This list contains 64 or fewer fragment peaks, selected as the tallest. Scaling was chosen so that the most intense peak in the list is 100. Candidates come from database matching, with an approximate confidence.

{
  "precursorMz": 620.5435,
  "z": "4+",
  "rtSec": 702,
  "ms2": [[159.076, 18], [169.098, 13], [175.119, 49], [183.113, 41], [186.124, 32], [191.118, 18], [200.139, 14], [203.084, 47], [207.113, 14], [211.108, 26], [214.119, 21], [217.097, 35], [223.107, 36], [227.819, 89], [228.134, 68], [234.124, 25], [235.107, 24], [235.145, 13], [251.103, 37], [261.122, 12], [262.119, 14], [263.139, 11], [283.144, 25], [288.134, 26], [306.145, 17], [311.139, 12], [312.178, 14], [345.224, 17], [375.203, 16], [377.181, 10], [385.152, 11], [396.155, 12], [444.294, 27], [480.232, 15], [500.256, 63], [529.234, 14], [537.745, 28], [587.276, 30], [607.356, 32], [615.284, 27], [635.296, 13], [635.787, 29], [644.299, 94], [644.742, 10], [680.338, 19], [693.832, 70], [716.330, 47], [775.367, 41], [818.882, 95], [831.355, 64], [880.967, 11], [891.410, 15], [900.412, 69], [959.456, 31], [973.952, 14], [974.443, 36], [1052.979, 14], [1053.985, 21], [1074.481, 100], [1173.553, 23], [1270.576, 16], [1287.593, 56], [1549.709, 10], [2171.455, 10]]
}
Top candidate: LNFSAFYSYVNVDKDTDSTHR
Confidence in the match: confident
Matched intensity: 79% | Bond coverage: 18 of 20 | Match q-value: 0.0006 | Source protein: Major outer membrane protein (cmp, J9PEU7) | Position in protein: 385-405 | Order not fixed by the main ion series: L1-N2, S4-A5
What each peak is:
ion	m/z
SA internal	159.076
y1	175.119
VN-CO internal	186.124
a2	200.139
y3(2+)	207.113
b2-NH3	211.108
VN internal	214.119
FS-H2O internal	217.097
YS-CO internal	223.107
b2	228.134
NF-CO internal	234.124
FS internal	235.107
YV-CO internal	235.145
YS internal	251.103
NF internal	262.119
YV internal	263.139
FY-CO internal	283.144
FSA-H2O internal	288.134
FSA internal	306.145
FY internal	311.139
y2	312.178
b3	375.203
YVN internal	377.181
y8(2+)	480.232
y4	500.256
y9-NH3(2+)	529.234
y9(2+)	537.745
y10(2+)	587.276
y5	615.284
y11-H2O(2+)	635.296
y11-NH3(2+)	635.787
y11(2+)	644.299
b6	680.338
y12(2+)	693.832
y6	716.330
y13(2+)	775.367
y14(2+)	818.882
y7	831.355
y15-H2O(2+)	891.410
y15(2+)	900.412
y8	959.456
y16(2+)	973.952
y18(2+)	1052.979
y9	1074.481
y10	1173.553
y11-NH3	1270.576
y11	1287.593
y13	1549.709

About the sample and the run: The proteins underwent trypsin digestion. Data acquired on Orbitrap Exploris 240.